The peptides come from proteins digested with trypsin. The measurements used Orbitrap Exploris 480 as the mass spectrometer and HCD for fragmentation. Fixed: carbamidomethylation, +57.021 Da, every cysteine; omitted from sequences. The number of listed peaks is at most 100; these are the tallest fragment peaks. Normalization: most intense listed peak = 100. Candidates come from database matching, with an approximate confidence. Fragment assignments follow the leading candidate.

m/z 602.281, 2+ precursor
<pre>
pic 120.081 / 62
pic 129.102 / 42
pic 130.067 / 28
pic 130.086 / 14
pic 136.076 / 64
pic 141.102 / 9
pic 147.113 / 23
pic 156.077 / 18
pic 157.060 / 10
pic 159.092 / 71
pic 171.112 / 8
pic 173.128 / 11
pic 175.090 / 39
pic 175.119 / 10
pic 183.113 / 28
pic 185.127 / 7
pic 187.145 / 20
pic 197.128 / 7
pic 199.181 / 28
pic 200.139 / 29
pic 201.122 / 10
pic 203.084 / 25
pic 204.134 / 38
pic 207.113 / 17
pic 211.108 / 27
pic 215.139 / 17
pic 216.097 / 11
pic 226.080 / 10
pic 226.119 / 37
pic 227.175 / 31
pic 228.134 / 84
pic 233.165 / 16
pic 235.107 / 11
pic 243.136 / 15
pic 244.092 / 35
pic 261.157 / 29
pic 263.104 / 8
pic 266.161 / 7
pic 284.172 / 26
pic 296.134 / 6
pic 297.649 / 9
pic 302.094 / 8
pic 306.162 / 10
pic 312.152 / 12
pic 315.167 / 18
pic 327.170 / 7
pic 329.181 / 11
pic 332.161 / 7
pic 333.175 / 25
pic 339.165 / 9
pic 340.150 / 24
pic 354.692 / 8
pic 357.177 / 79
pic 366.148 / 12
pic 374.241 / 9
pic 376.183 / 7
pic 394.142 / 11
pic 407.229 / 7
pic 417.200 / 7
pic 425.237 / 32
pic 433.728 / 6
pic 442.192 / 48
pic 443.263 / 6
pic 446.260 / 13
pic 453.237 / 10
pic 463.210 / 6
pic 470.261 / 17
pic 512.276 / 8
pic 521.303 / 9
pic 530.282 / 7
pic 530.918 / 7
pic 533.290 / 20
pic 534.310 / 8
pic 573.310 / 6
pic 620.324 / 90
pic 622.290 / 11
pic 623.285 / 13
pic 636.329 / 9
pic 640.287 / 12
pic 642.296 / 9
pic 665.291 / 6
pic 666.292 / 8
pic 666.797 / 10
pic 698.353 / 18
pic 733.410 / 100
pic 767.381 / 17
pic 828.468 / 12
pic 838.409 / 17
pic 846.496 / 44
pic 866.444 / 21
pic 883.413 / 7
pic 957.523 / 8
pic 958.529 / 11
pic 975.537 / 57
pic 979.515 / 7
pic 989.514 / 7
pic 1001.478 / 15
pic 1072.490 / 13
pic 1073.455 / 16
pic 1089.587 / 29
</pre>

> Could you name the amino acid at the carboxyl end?
The residue is lysine (K).

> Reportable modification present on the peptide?
None to report.

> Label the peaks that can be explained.
y1 (147.113), y2 (261.157), y3 (374.241), y4 (521.303), y5 (636.329), y6 (767.381), y7 (838.409), y8 (1001.478), b2 (203.084), b3 (366.148), y1-18 (129.102), y1-17 (130.086), a2 (175.090), F immonium (120.081), Y immonium (136.076)

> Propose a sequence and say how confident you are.
MAYAMDFINK
P(correct): 0.99

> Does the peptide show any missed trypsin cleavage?
It has none.

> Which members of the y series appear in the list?
y1, y2, y3, y4, y5, y6, y7 and y8.

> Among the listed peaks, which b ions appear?
b2 and b3.

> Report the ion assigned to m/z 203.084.
The peak at m/z 203.084 is assigned to b2, which represents the first 2 residues (MA), charge 1+.